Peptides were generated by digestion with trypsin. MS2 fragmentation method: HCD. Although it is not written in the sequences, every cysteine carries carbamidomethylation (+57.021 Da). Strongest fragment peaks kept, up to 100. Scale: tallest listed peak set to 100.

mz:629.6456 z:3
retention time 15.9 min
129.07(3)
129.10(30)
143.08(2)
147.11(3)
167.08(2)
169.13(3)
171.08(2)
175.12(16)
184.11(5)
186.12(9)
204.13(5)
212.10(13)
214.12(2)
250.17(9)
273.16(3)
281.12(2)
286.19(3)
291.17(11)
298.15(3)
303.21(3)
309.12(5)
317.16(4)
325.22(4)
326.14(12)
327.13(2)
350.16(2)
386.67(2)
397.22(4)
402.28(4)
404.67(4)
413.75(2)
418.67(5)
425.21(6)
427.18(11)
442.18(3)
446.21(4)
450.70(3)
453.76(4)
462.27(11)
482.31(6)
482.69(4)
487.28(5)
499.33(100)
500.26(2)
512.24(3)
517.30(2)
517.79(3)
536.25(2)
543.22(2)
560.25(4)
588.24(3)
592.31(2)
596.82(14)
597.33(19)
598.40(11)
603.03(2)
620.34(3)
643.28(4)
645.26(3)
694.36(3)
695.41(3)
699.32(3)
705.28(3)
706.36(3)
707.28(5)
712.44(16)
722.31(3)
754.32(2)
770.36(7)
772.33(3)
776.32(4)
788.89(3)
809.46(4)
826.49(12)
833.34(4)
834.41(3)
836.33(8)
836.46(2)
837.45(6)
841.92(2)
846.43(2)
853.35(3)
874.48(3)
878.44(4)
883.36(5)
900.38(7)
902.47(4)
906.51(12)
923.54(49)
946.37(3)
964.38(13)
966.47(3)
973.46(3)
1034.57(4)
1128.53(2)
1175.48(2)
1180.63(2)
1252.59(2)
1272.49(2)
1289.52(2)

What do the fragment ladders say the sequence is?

From precursor m/z 629.6456 and charge 3+, the neutral mass comes to 1885.915 Da.

y ions, from the C-terminus, starting at water plus a proton (19.018):
y1 175.12: +156.10 = R
y2 303.21: +128.09 = K
y3 402.28: +99.07 = V
y4 499.33: +97.05 = P
y5 598.40: +99.07 = V
y6 712.44: +114.04 = N
y7 826.49: +114.05 = N
y8 923.54: +97.05 = P
y10 1180.63: +257.09 = tentatively C(+57.02) + P, or E + Q, order unknown
MH+ - last y ion: 706.29 = an unread stretch

b series, read from the N-terminus, starting from a proton (1.007):
b ion 317.16: +316.15 = an unread stretch
b ion 446.21: +129.05 = E
b ion 560.25: +114.04 = N
b ion 707.28: +147.03 = M(+15.99)
b ion 836.33: +129.05 = E
b ion 964.38: +128.05 = Q
b ion 1175.48: +211.10 = tentatively N + P, order unknown
b ion 1289.52: +114.04 = N

So far the sequence reads {316.15}ENM(ox)EQPNNVPVKR, with masses in place of the unread parts.

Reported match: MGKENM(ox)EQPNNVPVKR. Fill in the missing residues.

316.15: MGK, 316.157 by calculation
Its calculated mass is 1885.914 Da, and the precursor gives 1885.915.

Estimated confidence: 0.99
Assignments: y1 175.12, internal PN-CO 184.11, internal GK 186.12, internal PN 212.10, internal NV 214.12, y4^2+ 250.17, y2-NH3 286.19, y2 303.21, b3 317.16, internal PVK 325.22, internal PNN 326.14, y3 402.28, y7^2+ 413.75, b7^2+ 418.67, internal PNNV 425.21, b4 446.21, y8-NH3^2+ 453.76, y8^2+ 462.27, y4-NH3 482.31, b8^2+ 482.69, y4 499.33, y9-NH3^2+ 517.79, b5-NH3 543.22, b5 560.25, b10^2+ 588.24, y5 598.40, b6-CH4SO 643.28, b11^2+ 645.26, y6-NH3 695.41, b6 707.28, y6 712.44, b7-CH4SO 772.33, y7-NH3 809.46, y7 826.49, b7 836.33, y15^2+ 878.44, b8-CH4SO 900.38, y8-NH3 906.51, y8 923.54, b8-H2O 946.37, b8 964.38, y9-NH3 1034.57, b10 1175.48, y10 1180.63, b11-NH3 1272.49, b11 1289.52